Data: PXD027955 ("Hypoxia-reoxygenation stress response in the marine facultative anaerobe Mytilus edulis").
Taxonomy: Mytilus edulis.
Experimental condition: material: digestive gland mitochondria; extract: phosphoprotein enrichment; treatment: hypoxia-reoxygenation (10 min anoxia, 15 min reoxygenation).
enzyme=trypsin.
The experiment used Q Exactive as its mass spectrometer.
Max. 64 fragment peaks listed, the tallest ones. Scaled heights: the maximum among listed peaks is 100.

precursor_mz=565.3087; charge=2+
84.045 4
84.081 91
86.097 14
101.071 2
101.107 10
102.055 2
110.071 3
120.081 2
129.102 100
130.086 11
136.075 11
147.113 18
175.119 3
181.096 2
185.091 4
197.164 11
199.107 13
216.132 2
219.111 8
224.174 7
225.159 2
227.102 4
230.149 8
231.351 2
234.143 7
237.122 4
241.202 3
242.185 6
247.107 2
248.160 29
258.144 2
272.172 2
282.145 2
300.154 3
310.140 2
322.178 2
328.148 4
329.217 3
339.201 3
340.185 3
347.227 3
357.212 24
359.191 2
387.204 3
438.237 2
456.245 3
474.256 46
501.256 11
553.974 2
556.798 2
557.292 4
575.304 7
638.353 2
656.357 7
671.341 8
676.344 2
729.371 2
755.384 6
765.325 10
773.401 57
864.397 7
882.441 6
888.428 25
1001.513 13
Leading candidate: KLDPTTPETK
Confidence in the match: 99%
PTMs: none; Chemical formula: C49H84N12O18; Calculated mass: 1128.6027 Da; Share of listed intensity explained: 84%; Cleavages seen: 8 of 9; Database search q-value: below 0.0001; Protein match: Elongation factor 1-gamma (MEDL_43328, A0A8S3TL22); Location: 374-383; Protein's organism: Mytilus edulis; Neutral mass: 1128.603 Da; Residues the ladder does not order: P7-E8
What each peak is: 147.113 = y1, 248.160 = y2, 474.256 = y4, 575.304 = y5, 676.344 = y6, 773.401 = y7, 387.204 = y7 2+, 888.428 = y8, 1001.513 = y9, 501.256 = y9 2+, 242.185 = b2, 357.212 = b3, 656.357 = b6, 882.441 = b8, 129.102 = y1-H2O, 130.086 = y1-NH3, 230.149 = y2-H2O, 359.191 = y3-H2O, 456.245 = y4-H2O, 557.292 = y5-H2O, 755.384 = y7-H2O, 224.174 = b2-H2O, 225.159 = b2-NH3, 339.201 = b3-H2O, 340.185 = b3-NH3, 638.353 = b6-H2O, 101.107 = a1, 329.217 = a3, 556.798 = p-NH3 2+, 181.096 = internal PT-H2O, 199.107 = internal PT, 227.102 = internal PE, 282.145 = internal PTT-H2O, 300.154 = internal PTT, 310.140 = internal TPE-H2O, 328.148 = internal TPE, 84.045 = immonium E-H2O, 84.081 = immonium K-NH3, 86.097 = immonium L/I, 102.055 = immonium E